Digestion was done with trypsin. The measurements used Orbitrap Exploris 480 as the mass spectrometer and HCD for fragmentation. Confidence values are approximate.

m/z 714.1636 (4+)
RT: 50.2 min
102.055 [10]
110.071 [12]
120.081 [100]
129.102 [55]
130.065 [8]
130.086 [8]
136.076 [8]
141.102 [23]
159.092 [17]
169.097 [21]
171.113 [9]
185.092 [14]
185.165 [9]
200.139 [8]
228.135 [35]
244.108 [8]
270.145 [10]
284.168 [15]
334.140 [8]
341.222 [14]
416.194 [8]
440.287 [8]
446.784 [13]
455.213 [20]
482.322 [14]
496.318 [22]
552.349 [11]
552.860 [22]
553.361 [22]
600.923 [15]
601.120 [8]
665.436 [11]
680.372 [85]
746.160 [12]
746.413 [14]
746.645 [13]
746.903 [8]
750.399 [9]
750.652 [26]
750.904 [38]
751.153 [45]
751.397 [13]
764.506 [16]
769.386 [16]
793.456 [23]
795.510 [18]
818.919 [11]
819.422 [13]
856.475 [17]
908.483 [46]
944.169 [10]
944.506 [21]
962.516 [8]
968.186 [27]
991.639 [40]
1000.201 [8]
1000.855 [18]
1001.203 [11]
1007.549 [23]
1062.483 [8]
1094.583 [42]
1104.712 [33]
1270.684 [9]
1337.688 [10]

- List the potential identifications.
  LNIVKGLGPVLIVAEGWSVDLPAEVHK, secure, 99%

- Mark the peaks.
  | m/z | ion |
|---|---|
| 284.168 | y2 |
| 680.372 | y6 |
| 793.456 | y7 |
| 908.483 | y8 |
| 1007.549 | y9 |
| 1094.583 | y10 |
| 1337.688 | y12 |
| 769.386 | y14^2 |
| 818.919 | y15^2 |
| 228.135 | b2 |
| 341.222 | b3 |
| 440.287 | b4 |
| 795.510 | b8 |
| 446.784 | b9^2 |
| 991.639 | b10 |
| 496.318 | b10^2 |
| 1104.712 | b11 |
| 552.860 | b11^2 |
| 129.102 | y1-18 |
| 130.086 | y1-17 |
| 200.139 | a2 |
| 141.102 | int. PA-28 |
| 169.097 | int. PA |
| 171.113 | int. GL |
| 244.108 | int. GW |
| 102.055 | E immonium |
| 110.071 | H immonium |
| 159.092 | W immonium |
| 553.361 | b11^2 isotope |
| 819.422 | y15^2 isotope |